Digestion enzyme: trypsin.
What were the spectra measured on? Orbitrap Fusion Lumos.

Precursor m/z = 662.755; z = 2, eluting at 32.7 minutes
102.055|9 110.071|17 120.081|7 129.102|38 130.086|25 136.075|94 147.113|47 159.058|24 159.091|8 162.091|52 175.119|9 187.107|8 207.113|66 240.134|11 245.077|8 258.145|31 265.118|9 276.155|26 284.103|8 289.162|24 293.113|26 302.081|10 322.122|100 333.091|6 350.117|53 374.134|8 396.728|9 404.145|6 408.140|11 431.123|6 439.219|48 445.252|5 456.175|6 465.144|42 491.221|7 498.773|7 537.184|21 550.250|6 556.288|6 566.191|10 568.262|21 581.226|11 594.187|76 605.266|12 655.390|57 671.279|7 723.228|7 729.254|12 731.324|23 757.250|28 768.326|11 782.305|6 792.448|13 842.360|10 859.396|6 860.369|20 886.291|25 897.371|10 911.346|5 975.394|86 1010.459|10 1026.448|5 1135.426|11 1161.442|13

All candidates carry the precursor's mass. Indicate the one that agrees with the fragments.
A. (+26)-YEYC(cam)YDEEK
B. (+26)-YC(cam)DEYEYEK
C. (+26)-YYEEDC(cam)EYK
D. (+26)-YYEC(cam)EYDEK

Answer: B
Matched b and y fragment ions: 3 for A, 13 for B, 4 for C and 3 for D.

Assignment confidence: 90%
Labelled peaks: imm(E) = 102.055, y1-H2O = 129.102, y1-NH3 = 130.086, imm(Y) = 136.075, y1 = 147.113, a1 = 162.091, int(DE) = 245.077, y2-H2O = 258.145, int(EY-CO) = 265.118, y2 = 276.155, int(EY) = 293.113, a2 = 322.122, b2 = 350.117, int(DEY) = 408.140, y3 = 439.219, int(YEY) = 456.175, b3 = 465.144, int(DEYE) = 537.184, y4-H2O = 550.250, a4 = 566.191, y4 = 568.262, b4 = 594.187, a5 = 729.254, y5 = 731.324, b5 = 757.250, y6-H2O = 842.360, y6 = 860.369, b6 = 886.291, y7 = 975.394, y8 = 1135.426